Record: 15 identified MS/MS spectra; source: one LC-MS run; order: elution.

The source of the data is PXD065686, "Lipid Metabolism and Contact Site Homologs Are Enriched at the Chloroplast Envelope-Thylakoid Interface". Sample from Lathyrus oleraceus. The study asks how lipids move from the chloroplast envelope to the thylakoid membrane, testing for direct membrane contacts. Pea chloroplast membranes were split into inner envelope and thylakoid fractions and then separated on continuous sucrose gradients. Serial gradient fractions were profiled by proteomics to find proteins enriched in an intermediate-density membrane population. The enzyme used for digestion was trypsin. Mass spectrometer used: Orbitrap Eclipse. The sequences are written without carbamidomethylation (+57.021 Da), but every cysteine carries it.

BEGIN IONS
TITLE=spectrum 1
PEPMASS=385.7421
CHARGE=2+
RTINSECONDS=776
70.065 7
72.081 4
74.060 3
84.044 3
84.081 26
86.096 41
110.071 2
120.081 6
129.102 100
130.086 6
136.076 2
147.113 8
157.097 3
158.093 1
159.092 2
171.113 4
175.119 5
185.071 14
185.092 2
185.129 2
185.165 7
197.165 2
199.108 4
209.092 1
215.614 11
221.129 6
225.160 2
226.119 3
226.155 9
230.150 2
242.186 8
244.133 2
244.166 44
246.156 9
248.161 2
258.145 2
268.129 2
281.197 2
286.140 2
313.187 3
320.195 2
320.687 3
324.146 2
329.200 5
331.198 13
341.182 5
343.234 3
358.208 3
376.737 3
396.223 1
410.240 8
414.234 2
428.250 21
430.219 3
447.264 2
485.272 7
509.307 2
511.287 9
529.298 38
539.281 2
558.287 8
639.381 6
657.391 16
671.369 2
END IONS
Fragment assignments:
mz,ion
147.113,y1 +K
244.166,y2 +P
331.198,y3 +S
428.250,y4 +P
529.298,y5 +T
657.391,y6 +K
329.200,y6^2+
242.186,b2 +IK
343.234,b3 +T
129.102,y1-H2O
130.086,y1-NH3
226.155,y2-H2O
313.187,y3-H2O
410.240,y4-H2O
511.287,y5-H2O
639.381,y6-H2O
320.195,y6-H2O^2+
320.687,y6-NH3^2+
225.160,b2-NH3
509.307,b5-H2O
376.737,precursor-H2O^2+
157.097,internal PS-CO
171.113,internal TP-CO
185.092,internal PS
199.108,internal TP
230.150,internal KT
268.129,internal TPS-H2O
286.140,internal TPS
414.234,internal KTPS
70.065,immonium P
74.060,immonium T
84.081,immonium K-NH3
86.096,immonium L/I
Assignment: IKTPSPK
Probability: 0.99
Bonds covered: 6 of 6

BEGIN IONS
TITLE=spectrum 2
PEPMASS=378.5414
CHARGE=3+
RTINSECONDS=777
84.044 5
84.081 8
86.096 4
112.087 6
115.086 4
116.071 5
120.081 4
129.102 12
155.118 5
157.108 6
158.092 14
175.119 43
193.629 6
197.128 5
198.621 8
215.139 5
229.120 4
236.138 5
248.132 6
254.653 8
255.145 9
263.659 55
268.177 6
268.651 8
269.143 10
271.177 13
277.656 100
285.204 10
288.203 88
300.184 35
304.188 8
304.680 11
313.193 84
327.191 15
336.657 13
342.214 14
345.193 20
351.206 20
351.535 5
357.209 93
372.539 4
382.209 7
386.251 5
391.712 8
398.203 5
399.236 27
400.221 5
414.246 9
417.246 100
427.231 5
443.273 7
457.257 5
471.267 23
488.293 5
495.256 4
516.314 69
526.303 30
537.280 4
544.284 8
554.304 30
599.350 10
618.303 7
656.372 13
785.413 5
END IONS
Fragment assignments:
mz,ion
175.119,y1 +R
288.203,y2 +L
417.246,y3 +E
516.314,y4 +V
285.204,b2 +RK
414.246,b3 +E
471.267,b4 +G
236.138,b4^2+
618.303,b5 +M[Oxidation]
157.108,y1-H2O
158.092,y1-NH3
271.177,y2-NH3
399.236,y3-H2O
400.221,y3-NH3
599.350,y5-CH4SO
656.372,y6-CH4SO
785.413,y7-CH4SO
268.177,b2-NH3
198.621,b3-H2O^2+
554.304,b5-CH4SO
386.251,a3
443.273,a4
357.209,precursor-CH4SO^3+
372.539,precursor-H2O^3+
84.044,immonium E-H2O
84.081,immonium K-NH3
86.096,immonium L/I
112.087,immonium R-NH3
Assignment: RKEGM[Oxidation]VELR
Probability: 0.99
Bonds covered: 7 of 8

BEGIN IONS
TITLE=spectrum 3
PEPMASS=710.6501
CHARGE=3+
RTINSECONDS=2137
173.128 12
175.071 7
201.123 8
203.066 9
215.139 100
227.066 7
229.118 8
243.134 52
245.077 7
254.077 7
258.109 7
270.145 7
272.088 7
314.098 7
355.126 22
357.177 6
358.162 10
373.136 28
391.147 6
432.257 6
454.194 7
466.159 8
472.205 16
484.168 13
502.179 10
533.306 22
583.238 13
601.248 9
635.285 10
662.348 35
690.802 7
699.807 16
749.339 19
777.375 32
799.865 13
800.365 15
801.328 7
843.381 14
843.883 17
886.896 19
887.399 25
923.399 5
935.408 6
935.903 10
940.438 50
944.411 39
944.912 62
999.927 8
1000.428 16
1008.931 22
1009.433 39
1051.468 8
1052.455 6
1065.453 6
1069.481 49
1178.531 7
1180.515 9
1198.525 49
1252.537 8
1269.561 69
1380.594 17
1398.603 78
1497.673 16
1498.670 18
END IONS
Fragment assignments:
mz,ion
432.257,y3 +REK
533.306,y4 +T
662.348,y5 +E
777.375,y6 +D
940.438,y7 +Y
1069.481,y8 +E
1198.525,y9 +E
1269.561,y10 +A
635.285,y10^2+
1398.603,y11 +E
699.807,y11^2+
1497.673,y12 +V
749.339,y12^2+
799.865,y13^2+ +T
843.381,y14^2+ +S
886.896,y15^2+ +S
944.411,y16^2+ +D
1008.931,y17^2+ +E
243.134,b2 +IE
358.162,b3 +D
1051.468,y8-H2O
1052.455,y8-NH3
1180.515,y9-H2O
1252.537,y10-NH3
1380.594,y11-H2O
690.802,y11-H2O^2+
935.408,y16-H2O^2+
935.903,y16-NH3^2+
999.927,y17-H2O^2+
215.139,a2
173.128,internal TV-CO
175.071,internal SS
201.123,internal TV
203.066,internal DS
227.066,internal ED-H2O
229.118,internal VE
245.077,internal ED
391.147,internal DSST
800.365,y13^2+ iso1
843.883,y14^2+ iso1
887.399,y15^2+ iso1
944.912,y16^2+ iso1
1000.428,y17-H2O^2+ iso1
1009.433,y17^2+ iso1
1498.670,y12 iso1
Assignment: IEDSSTVEAEEYDETREK
Probability: 0.99
Bonds covered: 15 of 17

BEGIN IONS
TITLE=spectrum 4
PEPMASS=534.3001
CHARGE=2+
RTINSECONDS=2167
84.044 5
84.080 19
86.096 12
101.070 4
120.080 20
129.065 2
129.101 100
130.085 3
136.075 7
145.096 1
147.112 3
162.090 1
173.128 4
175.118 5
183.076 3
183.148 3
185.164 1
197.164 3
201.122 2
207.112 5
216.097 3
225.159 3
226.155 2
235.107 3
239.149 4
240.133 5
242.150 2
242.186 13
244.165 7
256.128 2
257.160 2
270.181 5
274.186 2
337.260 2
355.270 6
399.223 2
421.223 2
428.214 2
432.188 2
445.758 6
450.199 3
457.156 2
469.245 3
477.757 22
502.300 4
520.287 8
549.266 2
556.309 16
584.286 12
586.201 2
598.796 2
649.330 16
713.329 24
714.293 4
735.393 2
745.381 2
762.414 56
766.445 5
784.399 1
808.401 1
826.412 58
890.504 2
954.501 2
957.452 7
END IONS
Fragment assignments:
mz,ion
175.118,y1 +R
274.186,y2 +V
421.223,y3 +M[Oxidation]
584.286,y4 +Y
713.329,y5 +E
826.412,y6 +L
954.501,y7 +K
477.757,y7^2+
242.186,b2 +LK
355.270,b3 +L
257.160,y2-NH3
520.287,y4-CH4SO
649.330,y5-CH4SO
762.414,y6-CH4SO
808.401,y6-H2O
890.504,y7-CH4SO
445.758,y7-CH4SO^2+
469.245,y7-NH3^2+
225.159,b2-NH3
337.260,b3-H2O
502.300,precursor-CH4SO^2+
84.044,immonium E-H2O
84.080,immonium K-NH3
86.096,immonium L/I
136.075,immonium Y
Assignment: LKLEYM[Oxidation]VR
Probability: 0.99
Bonds covered: 7 of 7

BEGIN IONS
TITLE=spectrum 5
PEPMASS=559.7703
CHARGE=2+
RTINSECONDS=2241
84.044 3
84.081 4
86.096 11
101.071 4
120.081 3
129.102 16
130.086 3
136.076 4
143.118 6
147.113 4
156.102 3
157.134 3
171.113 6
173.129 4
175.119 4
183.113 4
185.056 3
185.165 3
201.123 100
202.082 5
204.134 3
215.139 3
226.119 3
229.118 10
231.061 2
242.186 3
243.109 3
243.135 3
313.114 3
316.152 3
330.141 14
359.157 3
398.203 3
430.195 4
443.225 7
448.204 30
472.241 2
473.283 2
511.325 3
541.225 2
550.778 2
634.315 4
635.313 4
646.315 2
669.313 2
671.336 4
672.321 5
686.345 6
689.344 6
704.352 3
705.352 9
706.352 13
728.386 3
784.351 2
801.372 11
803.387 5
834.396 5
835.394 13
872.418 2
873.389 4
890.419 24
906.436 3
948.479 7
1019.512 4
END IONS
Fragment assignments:
mz,ion
448.204,y4
689.344,y6 +QI
803.387,y7 +N
890.419,y8 +S
229.118,b2 +DI
316.152,b3 +S
430.195,b4 +N
671.336,b6 +QI
672.321,y6-NH3
872.418,y8-H2O
873.389,y8-NH3
541.225,b5-NH3
201.123,a2
202.082,internal SN
231.061,internal DD
242.186,internal IK
243.109,internal NQ
330.141,internal SNQ
359.157,internal KDD
443.225,internal ISNQ
472.241,internal IKDD
84.044,immonium Q-NH3
84.081,immonium K-NH3
86.096,immonium L/I
101.071,immonium Q
Assignment: DISNQIKDDA
Probability: 0.90
Bonds covered: 4 of 9

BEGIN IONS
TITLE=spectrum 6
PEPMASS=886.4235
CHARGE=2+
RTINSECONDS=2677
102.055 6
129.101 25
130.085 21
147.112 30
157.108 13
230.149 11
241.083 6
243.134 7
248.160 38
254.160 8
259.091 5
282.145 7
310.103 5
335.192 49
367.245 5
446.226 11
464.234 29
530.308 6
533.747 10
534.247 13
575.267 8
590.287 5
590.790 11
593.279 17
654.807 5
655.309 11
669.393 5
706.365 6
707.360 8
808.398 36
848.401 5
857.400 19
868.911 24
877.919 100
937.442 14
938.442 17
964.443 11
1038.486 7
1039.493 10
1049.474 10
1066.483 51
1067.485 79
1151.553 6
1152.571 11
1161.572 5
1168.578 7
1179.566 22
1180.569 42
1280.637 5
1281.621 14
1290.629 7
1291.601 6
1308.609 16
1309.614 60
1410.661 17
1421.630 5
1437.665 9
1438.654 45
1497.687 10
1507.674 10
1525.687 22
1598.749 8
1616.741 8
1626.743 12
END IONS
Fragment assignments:
mz,ion
147.112,y1 +K
248.160,y2 +T
335.192,y3 +S
464.234,y4 +E
593.279,y5 +E
706.365,y6 +I
964.443,y8 +EE
254.160,b2 +RP
367.245,b3 +I
530.308,b4 +Y
808.398,b6 +YD
937.442,b7 +E
1066.483,b8 +E
533.747,b8^2+
1179.566,b9 +I
590.287,b9^2+
1308.609,b10 +E
654.807,b10^2+
129.101,y1-H2O
130.085,y1-NH3
230.149,y2-H2O
446.226,y4-H2O
575.267,y5-H2O
1038.486,a8
241.083,internal EE-H2O
243.134,internal EI
259.091,internal EE
102.055,immonium E
534.247,b8^2+ iso1
938.442,b7 iso1
Assignment: RPIYYDEEIEESTK
Probability: 0.99
Bonds covered: 11 of 13

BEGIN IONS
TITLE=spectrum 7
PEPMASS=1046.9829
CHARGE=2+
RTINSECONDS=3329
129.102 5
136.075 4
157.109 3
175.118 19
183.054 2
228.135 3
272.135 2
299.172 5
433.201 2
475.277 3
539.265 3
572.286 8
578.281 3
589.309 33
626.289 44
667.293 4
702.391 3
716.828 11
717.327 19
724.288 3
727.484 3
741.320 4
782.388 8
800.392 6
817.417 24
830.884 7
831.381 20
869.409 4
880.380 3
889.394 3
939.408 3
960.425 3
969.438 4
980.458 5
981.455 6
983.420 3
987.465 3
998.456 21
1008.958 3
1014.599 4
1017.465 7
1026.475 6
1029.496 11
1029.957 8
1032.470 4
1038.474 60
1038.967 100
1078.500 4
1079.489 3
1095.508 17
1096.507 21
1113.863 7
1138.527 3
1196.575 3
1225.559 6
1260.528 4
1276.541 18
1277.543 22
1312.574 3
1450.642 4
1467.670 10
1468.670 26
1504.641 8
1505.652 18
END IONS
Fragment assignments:
mz,ion
175.118,y1 +R
626.289,y5
741.320,y6 +D
869.409,y7 +K
998.456,y8 +E
1276.541,y10 +YD
1504.641,y12 +LD
589.309,b5
702.391,b6 +L
817.417,b7 +D
1095.508,b9 +YD
1467.670,b12 +EKD
157.109,y1-H2O
272.135,y2-NH3
724.288,y6-NH3
960.425,y16-NH3^2+
572.286,b5-NH3
800.392,b7-NH3
1450.642,b12-NH3
1038.474,precursor-NH3^2+
136.075,immonium Y
1038.967,precursor-NH3^2+ iso1
1096.507,b9 iso1
1277.543,y10 iso1
Assignment: RIGFDLDYDEKDSSYNR
Probability: 0.99
Bonds covered: 8 of 16

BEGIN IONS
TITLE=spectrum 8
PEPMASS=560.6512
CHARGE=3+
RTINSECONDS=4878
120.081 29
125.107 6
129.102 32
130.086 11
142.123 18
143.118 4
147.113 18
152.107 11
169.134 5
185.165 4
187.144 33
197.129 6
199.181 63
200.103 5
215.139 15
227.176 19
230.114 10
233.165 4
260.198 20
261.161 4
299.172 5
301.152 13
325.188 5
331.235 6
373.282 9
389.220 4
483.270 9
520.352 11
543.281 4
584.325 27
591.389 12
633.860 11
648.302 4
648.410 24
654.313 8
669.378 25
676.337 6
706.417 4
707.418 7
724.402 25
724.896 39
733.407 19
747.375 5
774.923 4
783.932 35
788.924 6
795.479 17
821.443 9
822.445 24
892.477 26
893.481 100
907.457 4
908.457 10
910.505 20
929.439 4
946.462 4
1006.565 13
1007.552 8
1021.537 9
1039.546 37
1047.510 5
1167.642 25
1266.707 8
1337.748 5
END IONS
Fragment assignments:
mz,ion
147.113,y1 +K
260.198,y2 +L
373.282,y3 +L
187.144,y3^2+
520.352,y4 +F
591.389,y5 +A
648.410,y6 +G
795.479,y7 +F
910.505,y8 +D
1039.546,y9 +E
1167.642,y10 +K
584.325,y10^2+
1266.707,y11 +V
633.860,y11^2+
1337.748,y12 +A
669.378,y12^2+
733.407,y13^2+ +Q
783.932,y14^2+ +T
215.139,b2 +LT
129.102,y1-H2O
130.086,y1-NH3
893.481,y8-NH3
1021.537,y9-H2O
724.402,y13-H2O^2+
724.896,y13-NH3^2+
774.923,y14-H2O^2+
197.129,b2-H2O
325.188,b3-H2O
200.103,internal QA
230.114,internal TQ
233.165,internal FL-CO
261.161,internal FL
299.172,internal QAV
301.152,internal TQA
389.220,internal GAFL
120.081,immonium F
Assignment: LTQAVKEDFGAFLLK
Probability: 0.99
Bonds covered: 14 of 14
Likely interfering peptide: LLADDLFLAK, charge 2, m/z 559.83; its peaks: b2 227.176, y3 331.235, y6 706.417, y7 821.443, y8 892.477

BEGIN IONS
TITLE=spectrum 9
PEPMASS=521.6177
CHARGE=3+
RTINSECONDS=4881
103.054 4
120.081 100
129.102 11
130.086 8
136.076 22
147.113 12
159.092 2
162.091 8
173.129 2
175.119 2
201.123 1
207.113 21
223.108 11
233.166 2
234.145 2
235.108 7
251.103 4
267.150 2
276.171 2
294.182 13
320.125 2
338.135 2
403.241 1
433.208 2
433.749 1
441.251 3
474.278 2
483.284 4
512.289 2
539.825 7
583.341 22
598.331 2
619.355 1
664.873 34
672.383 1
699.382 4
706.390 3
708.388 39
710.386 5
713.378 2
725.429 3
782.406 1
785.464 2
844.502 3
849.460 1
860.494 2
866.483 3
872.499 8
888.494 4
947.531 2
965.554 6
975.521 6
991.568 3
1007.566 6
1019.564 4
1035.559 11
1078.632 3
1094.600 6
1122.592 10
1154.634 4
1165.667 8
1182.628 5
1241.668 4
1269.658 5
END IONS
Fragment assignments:
mz,ion
147.113,y1 +K
294.182,y2 +F
441.251,y3 +F
512.289,y4 +A
710.386,y6 +PT
866.483,y7 +R
433.749,y7^2+
965.554,y8 +V
483.284,y8^2+
1078.632,y9 +I
539.825,y9^2+
1165.667,y10 +S
583.341,y10^2+
664.873,y11^2+ +Y
708.388,y12^2+ +S
235.108,b2 +FS
1122.592,b10
1269.658,b11 +F
129.102,y1-H2O
130.086,y1-NH3
276.171,y2-H2O
849.460,y7-NH3
474.278,y8-H2O^2+
699.382,y12-H2O^2+
207.113,a2
1094.600,a10
1241.668,a11
173.129,internal SI-CO
201.123,internal SI
223.108,internal SY-CO
251.103,internal SY
320.125,internal SYS-H2O
338.135,internal SYS
120.081,immonium F
136.076,immonium Y
Assignment: FSYSIVRPTAFFK
Probability: 0.99
Bonds covered: 11 of 12

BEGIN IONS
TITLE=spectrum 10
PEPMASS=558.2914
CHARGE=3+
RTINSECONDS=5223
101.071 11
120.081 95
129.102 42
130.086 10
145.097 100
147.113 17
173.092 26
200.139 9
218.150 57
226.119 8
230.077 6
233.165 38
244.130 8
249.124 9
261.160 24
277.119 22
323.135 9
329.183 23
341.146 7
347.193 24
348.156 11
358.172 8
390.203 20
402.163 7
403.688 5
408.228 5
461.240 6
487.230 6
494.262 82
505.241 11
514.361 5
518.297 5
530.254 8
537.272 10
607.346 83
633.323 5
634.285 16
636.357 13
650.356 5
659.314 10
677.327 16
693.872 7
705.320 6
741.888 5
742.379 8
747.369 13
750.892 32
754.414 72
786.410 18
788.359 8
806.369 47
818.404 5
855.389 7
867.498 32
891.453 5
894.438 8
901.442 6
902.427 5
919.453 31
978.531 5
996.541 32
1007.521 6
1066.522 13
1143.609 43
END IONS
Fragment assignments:
mz,ion
147.113,y1 +K
218.150,y2 +A
347.193,y3 +E
494.262,y4 +F
607.346,y5 +L
754.414,y6 +F
867.498,y7 +L
996.541,y8 +E
1143.609,y9 +F
636.357,y10^2+ +K
693.872,y11^2+ +D
750.892,y12^2+ +N
786.410,y13^2+ +A
173.092,b2 +TA
402.163,b4 +ND
530.254,b5 +K
677.327,b6 +F
806.369,b7 +E
403.688,b7^2+
919.453,b8 +L
1066.522,b9 +F
129.102,y1-H2O
130.086,y1-NH3
200.139,y2-H2O
329.183,y3-H2O
978.531,y8-H2O
741.888,y12-H2O^2+
742.379,y12-NH3^2+
659.314,b6-H2O
788.359,b7-H2O
901.442,b8-H2O
902.427,b8-NH3
145.097,a2
891.453,a8
230.077,internal ND
233.165,internal LF-CO
244.130,internal DK
249.124,internal FE-CO
261.160,internal LF
277.119,internal FE
348.156,internal FEA
358.172,internal NDK
390.203,internal FEL
408.228,internal FLF
461.240,internal LFEA
505.241,internal NDKF
518.297,internal KFEL
537.272,internal FELF
120.081,immonium F
Assignment: TANDKFELFLFEAK
Probability: 0.99
Bonds covered: 13 of 13

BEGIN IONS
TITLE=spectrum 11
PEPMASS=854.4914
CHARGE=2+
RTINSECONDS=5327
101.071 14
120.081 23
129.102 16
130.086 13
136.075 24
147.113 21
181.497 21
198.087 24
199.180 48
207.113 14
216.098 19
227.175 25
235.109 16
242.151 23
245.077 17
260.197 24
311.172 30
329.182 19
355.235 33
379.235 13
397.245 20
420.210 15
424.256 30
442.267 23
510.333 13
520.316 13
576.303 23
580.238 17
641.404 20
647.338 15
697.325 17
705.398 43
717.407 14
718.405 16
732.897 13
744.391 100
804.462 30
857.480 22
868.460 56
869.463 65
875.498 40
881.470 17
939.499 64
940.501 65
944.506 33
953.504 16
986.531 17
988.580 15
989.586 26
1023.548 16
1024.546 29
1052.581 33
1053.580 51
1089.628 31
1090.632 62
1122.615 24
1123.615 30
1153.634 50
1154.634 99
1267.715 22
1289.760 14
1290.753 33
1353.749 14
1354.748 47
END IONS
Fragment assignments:
mz,ion
147.113,y1 +K
260.197,y2 +L
520.316,y4 +M[Oxidation]I
705.398,y6 +GQ
868.460,y7 +Y
939.499,y8 +A
1052.581,y9 +L
1153.634,y10 +T
1353.749,y12 +SL
227.175,b2 +IL
355.235,b3 +Q
442.267,b4 +S
129.102,y1-H2O
130.086,y1-NH3
804.462,y7-CH4SO
875.498,y8-CH4SO
988.580,y9-CH4SO
1089.628,y10-CH4SO
732.897,y13-NH3^2+
424.256,b4-H2O
199.180,a2
311.172,internal LQS-H2O
329.182,internal LQS
101.071,immonium Q
136.075,immonium Y
940.501,y8 iso1
Assignment: ILQSLTLAYGQM[Oxidation]ILK
Probability: 0.99
Bonds covered: 11 of 14

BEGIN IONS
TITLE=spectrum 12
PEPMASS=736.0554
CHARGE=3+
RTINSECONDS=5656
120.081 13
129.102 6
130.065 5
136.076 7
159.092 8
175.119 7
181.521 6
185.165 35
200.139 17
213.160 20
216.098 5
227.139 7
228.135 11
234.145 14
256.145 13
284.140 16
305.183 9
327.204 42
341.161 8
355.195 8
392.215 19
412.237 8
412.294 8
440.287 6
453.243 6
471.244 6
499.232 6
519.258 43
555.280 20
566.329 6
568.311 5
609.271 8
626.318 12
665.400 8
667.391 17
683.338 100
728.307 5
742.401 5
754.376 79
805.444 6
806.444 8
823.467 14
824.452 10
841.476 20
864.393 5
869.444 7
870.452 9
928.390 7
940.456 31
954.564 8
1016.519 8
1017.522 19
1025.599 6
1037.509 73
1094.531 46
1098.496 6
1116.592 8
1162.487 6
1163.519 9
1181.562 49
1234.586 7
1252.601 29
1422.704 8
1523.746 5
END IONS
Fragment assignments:
mz,ion
234.145,y2 +SK
305.183,y3 +A
392.215,y4 +S
555.280,y5 +Y
626.318,y6 +A
683.338,y7 +G
754.376,y8 +A
940.456,y9 +W
1037.509,y10 +P
519.258,y10^2+
1094.531,y11 +G
1181.562,y12 +S
1252.601,y13 +A
1422.704,y15 +GL
1523.746,y16 +T
213.160,b2 +IV
327.204,b3 +N
440.287,b4 +I
841.476,b9
954.564,b10 +L
1025.599,b11 +A
129.102,y1-H2O
1234.586,y13-H2O
566.329,b6-H2O
665.400,b7-H2O
823.467,b9-H2O
824.452,b9-NH3
185.165,a2
412.294,a4
200.139,internal NI-CO
216.098,internal ASG
228.135,internal NI
256.145,internal PW-CO
284.140,internal PW
341.161,internal GPW
136.076,immonium Y
159.092,immonium W
Assignment: IVNIGSVTGLASGPWAGAYSASK
Probability: 0.99
Bonds covered: 18 of 22

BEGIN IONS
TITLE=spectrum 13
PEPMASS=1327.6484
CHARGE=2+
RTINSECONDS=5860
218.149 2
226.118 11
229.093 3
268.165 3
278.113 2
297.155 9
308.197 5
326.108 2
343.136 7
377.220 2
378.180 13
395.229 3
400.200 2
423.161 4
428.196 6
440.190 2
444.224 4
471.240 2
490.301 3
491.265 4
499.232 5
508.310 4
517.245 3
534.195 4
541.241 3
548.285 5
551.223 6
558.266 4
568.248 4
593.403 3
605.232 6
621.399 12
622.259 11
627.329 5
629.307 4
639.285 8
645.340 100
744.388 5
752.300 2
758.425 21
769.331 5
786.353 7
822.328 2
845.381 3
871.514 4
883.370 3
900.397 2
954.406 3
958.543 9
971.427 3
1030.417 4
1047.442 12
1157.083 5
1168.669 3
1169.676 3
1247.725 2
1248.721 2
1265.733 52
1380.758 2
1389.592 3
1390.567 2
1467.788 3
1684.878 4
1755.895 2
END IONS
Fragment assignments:
mz,ion
218.149,y2 +AK
378.180,y3 +C
491.265,y4 +L
548.285,y5 +G
645.340,y6 +P
758.425,y7 +L
871.514,y8 +L
958.543,y9 +S
1168.669,y11 +PL
1265.733,y12 +P
1380.758,y13 +D
1467.788,y14 +S
229.093,b3 +NGG
343.136,b4 +N
440.190,b5 +P
568.248,b6 +Q
639.285,b7 +A
786.353,b8 +F
900.397,b9 +N
971.427,b10 +A
1247.725,y12-H2O
326.108,b4-NH3
423.161,b5-NH3
551.223,b6-NH3
622.259,b7-NH3
769.331,b8-NH3
883.370,b9-NH3
954.406,b10-NH3
226.118,internal PQ
268.165,internal LPG
297.155,internal PQA
308.197,internal PPL
395.229,internal PPLS
428.196,internal PGLC
444.224,internal PQAF
499.232,internal PGLCA
508.310,internal PPLSL
558.266,internal PQAFN
621.399,internal PPLSLL
629.307,internal PQAFNA
1169.676,y11 iso1
1248.721,y12-H2O iso1
Assignment: NGGNPQAFNATDSDPPLSLLPGLCAK
Probability: 0.99
Bonds covered: 20 of 25

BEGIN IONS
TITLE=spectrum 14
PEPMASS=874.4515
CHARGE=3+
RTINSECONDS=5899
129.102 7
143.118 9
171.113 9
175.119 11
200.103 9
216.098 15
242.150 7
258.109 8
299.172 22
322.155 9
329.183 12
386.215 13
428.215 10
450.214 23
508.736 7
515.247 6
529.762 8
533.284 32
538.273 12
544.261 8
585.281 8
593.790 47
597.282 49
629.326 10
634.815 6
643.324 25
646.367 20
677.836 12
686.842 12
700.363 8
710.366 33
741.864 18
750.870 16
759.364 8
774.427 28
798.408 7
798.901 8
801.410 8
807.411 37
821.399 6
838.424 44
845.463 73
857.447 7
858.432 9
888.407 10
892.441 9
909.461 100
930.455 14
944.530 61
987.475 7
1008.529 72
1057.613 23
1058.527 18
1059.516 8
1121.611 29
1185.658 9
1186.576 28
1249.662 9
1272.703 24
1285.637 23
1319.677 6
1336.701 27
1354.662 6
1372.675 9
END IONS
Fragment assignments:
mz,ion
175.119,y1 +R
322.155,y2 +M[Oxidation]
450.214,y3 +Q
597.282,y4 +F
710.366,y5 +L
838.424,y6 +Q
909.461,y7 +A
1008.529,y8 +V
1121.611,y9 +L
1249.662,y10 +Q
1336.701,y11 +S
171.113,b2 +VA
299.172,b3 +Q
428.215,b4 +E
515.247,b5 +S
700.363,b7 +GK
801.410,b8 +T
930.455,b9 +E
529.762,b10^2+ +Q
1186.576,b11 +Q
593.790,b11^2+
1285.637,b12 +V
643.324,b12^2+
1372.675,b13 +S
686.842,b13^2+
750.870,b14^2+ +Q
807.411,b15^2+ +L
386.215,y3-CH4SO
533.284,y4-CH4SO
646.367,y5-CH4SO
774.427,y6-CH4SO
821.399,y6-NH3
845.463,y7-CH4SO
892.441,y7-NH3
944.530,y8-CH4SO
1057.613,y9-CH4SO
1272.703,y11-CH4SO
1319.677,y11-NH3
585.281,b11-NH3^2+
634.815,b12-NH3^2+
1354.662,b13-H2O
677.836,b13-H2O^2+
741.864,b14-H2O^2+
798.408,b15-H2O^2+
798.901,b15-NH3^2+
143.118,a2
200.103,internal AQ
216.098,internal SQ
242.150,internal QL
258.109,internal QE
329.183,internal SQL
Assignment: VAQESGKTEQQVSQLVAQLFQM[Oxidation]R
Probability: 0.99
Bonds covered: 20 of 22

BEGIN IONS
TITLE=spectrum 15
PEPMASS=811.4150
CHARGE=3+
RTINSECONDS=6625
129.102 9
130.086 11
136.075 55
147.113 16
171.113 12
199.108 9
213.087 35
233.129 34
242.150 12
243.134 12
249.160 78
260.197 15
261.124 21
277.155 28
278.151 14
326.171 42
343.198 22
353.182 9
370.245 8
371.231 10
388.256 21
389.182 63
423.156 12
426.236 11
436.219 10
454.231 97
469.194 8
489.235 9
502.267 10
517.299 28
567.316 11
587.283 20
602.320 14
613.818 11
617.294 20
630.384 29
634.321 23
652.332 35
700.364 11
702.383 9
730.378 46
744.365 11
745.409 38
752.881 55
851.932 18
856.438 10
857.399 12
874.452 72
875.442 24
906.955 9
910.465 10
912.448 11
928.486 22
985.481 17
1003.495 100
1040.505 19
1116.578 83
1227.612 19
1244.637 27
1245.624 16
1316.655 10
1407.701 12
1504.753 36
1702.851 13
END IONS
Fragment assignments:
mz,ion
147.113,y1 +K
260.197,y2 +L
388.256,y3 +Q
517.299,y4 +E
630.384,y5 +L
745.409,y6 +D
874.452,y7 +E
1003.495,y8 +E
1116.578,y9 +L
1244.637,y10 +Q
1407.701,y11 +Y
1504.753,y12 +P
752.881,y12^2+
1702.851,y14 +PT
851.932,y14^2+
277.155,b2 +IY
489.235,b4 +PD
602.320,b5 +L
730.378,b6 +Q
928.486,b8 +PT
1316.655,b11 +PYQ
129.102,y1-H2O
130.086,y1-NH3
370.245,y3-H2O
371.231,y3-NH3
856.438,y7-H2O
985.481,y8-H2O
1227.612,y10-NH3
613.818,y10-H2O^2+
744.365,y12-NH3^2+
906.955,y15-H2O^2+
910.465,b8-H2O
249.160,a2
702.383,a6
171.113,internal PT-CO
199.108,internal PT
213.087,internal PD
233.129,internal YP-CO
242.150,internal LQ
243.134,internal LE
261.124,internal YP
326.171,internal PDL
389.182,internal PYQ
454.231,internal PDLQ
502.267,internal PYQL
587.283,internal PTPYQ
652.332,internal PDLQPT
700.364,internal PTPYQL
136.075,immonium Y
Assignment: IYPDLQPTPYQLEEDLEQLK
Probability: 0.99
Bonds covered: 16 of 19